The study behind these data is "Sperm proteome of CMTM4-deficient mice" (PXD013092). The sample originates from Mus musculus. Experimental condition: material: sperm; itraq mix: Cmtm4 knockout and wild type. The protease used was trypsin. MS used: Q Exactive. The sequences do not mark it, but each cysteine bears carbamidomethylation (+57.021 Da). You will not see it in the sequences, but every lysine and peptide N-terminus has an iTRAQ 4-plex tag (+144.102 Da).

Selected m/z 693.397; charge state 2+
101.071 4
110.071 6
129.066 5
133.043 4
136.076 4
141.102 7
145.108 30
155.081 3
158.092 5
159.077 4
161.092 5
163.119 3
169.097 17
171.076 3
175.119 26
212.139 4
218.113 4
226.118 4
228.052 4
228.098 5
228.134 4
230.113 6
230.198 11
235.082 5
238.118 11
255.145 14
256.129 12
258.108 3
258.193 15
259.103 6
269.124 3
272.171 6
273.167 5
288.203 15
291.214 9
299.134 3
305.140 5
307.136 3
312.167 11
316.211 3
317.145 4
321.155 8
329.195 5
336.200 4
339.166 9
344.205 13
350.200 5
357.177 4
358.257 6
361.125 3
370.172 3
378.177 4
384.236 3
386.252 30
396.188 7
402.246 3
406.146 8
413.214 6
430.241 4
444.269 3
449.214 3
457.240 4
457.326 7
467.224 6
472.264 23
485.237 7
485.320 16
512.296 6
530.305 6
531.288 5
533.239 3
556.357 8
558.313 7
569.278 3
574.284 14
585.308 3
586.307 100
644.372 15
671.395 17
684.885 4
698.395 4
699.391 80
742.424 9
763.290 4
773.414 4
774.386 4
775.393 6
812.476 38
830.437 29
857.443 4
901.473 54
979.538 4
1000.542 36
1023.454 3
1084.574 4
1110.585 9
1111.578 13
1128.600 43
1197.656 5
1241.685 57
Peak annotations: y9 = 901.473, y11 = 1128.600, y10 = 1000.542, b2 = 386.252, intact tag = 145.108, y8 = 830.437, y1 = 175.119, b3 = 485.320, b1 = 258.193, y6 = 644.372, y2-NH3 = 255.145, y11-NH3 = 1111.578, int(TGP) = 256.129, y3-NH3 = 312.167, int(TGP-H2O) = 238.118, a1 = 230.198, b6 = 742.424, y11-H2O = 1110.585, b4 = 556.357, a3 = 457.326, y4-NH3 = 413.214, y2 = 272.171, a2 = 358.257, y1-NH3 = 158.092, y5 = 531.288, y3 = 329.195, int(VAG) = 228.134, Imm-Q = 101.071, y7 = 773.414, y4 = 430.241, int(VAGE) = 357.177, precursor-NH3 2+ = 684.885, int(AGE) = 258.108
Assignment: LQVAGEITTGPR
Est. probability: 99%
Modified residues: only the fixed ones | Calculated mass: 1384.7796 Da | Matched intensity: 42% | Cleavages seen: 11 of 11 | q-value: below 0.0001 | Observed mass: 1384.779 Da | Stretches of unproven order: none